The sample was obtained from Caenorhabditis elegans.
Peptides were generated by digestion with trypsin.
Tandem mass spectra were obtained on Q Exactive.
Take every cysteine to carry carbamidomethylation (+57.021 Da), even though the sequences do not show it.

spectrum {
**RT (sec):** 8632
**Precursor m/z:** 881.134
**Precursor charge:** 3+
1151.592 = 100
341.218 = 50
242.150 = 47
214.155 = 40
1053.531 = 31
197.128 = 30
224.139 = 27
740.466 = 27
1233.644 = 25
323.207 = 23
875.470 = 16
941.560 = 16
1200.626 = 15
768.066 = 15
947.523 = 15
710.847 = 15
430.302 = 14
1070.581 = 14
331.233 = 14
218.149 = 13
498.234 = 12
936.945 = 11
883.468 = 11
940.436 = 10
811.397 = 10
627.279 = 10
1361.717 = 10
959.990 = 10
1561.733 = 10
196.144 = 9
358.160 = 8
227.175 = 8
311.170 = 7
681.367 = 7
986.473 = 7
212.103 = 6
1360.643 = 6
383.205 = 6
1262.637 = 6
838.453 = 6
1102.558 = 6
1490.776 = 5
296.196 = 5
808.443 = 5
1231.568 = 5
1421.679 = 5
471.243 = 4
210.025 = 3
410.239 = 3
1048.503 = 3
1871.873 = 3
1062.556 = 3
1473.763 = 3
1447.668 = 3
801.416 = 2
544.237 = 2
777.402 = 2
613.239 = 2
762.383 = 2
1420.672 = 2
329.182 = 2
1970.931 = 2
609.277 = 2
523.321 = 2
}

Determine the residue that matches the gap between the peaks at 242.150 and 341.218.
The two peaks differ by 99.068; this matches valine (V), residue mass 99.068.

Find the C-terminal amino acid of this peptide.
Residue: lysine (K).

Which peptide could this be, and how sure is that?
1. QLVPVWDELAEKYESNPNVVIAK | 99%

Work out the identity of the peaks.
int. VP 197.128, int. NP 212.103, a2 214.155, y2 218.149, b2-18 224.139, b2 242.150, int. VPV 296.196, int. PNV 311.170, b3-18 323.207, int. AEK 329.182, y3 331.233, b3 341.218, int. DEL 358.160, int. PVW 383.205, int. PNVV 410.239, y4 430.302, int. PVWD 498.234, int. PNVVI 523.321, int. WDEL 544.237, int. PVWDE 627.279, y12^2 681.367, y7 740.466, b13-18^2 777.402, b7 838.453, y17^2 959.990, b18-17^2 1048.503, b9-18 1062.556, y10 1070.581, y19^2 1102.558, y21^2 1200.626, y11 1233.644, b11-18 1262.637, y13-17 1473.763, y13 1490.776

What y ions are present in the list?
y2, y3, y4, y7, y10, y11, y12, y13, y17, y19 and y21.

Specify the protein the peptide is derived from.
Protein disulfide-isomerase 1 (pdi-1, Q17967), residues 398 to 420.

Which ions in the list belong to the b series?
b2, b3 and b7.

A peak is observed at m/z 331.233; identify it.
The ion observed at m/z 331.233 is y3. It represents the last 3 residues (IAK), charge 1+.